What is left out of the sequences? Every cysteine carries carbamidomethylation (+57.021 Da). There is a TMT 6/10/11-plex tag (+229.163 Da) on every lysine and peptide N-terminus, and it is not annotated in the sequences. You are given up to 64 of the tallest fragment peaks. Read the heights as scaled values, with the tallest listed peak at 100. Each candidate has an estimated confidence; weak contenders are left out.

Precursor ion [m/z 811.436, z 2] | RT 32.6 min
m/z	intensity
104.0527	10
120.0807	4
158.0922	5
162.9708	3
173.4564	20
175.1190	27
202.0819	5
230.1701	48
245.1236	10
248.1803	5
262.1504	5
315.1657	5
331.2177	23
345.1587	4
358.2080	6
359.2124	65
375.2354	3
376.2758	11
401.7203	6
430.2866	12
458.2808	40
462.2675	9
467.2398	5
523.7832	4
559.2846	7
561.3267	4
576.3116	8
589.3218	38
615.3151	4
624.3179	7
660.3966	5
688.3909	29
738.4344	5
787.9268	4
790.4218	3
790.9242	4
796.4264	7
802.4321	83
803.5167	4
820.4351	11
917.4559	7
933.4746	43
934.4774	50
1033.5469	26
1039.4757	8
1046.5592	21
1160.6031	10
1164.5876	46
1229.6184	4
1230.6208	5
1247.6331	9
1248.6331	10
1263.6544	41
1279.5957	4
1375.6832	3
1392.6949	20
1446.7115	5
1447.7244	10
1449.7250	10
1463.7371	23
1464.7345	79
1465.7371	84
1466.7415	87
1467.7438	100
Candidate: EVMVNMLNSLSR (high)
Formula: C65[13C]4H121N18[15N]O21S2
Intensity explained: 58%
From protein: Sperm microtubule inner protein 6 (SPMIP6, Q8NCR6)
Location: 160-171
Taxon: Homo sapiens
Neutral mass: 1620.857 Da
Residues whose order the peaks leave open: none
Matched peaks: 175.1190 -> y1 | 262.1504 -> y2 | 375.2354 -> y3 | 462.2675 -> y4 | 576.3116 -> y5 | 820.4351 -> y7 | 934.4774 -> y8 | 1033.5469 -> y9 | 1164.5876 -> y10 | 1263.6544 -> y11 | 359.2124 -> b1 | 458.2808 -> b2 | 589.3218 -> b3 | 688.3909 -> b4 | 802.4321 -> b5 | 933.4746 -> b6 | 1046.5592 -> b7 | 1160.6031 -> b8 | 1247.6331 -> b9 | 158.0922 -> y1-NH3 | 245.1236 -> y2-NH3 | 358.2080 -> y3-NH3 | 559.2846 -> y5-NH3 | 401.7203 -> y7-H2O^2 | 917.4559 -> y8-NH3 | 1229.6184 -> b9-H2O | 331.2177 -> a1 | 430.2866 -> a2 | 561.3267 -> a3 | 660.3966 -> a4 | 202.0819 -> int. NS | 315.1657 -> int. LNS | 345.1587 -> int. MVN | 104.0527 -> immonium M | 230.1701 -> tag ion | 1230.6208 -> b9-H2O M+1 | 1248.6331 -> b9 M+1

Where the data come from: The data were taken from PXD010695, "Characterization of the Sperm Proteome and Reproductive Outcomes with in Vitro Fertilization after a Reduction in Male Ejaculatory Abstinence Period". The sample derives from Homo sapiens. Conditions of this sample: material: sperm from semen; clinical group: normal. Enzymatic digestion was performed using trypsin. For these measurements the instrument was Orbitrap Fusion and fragmentation was done by HCD.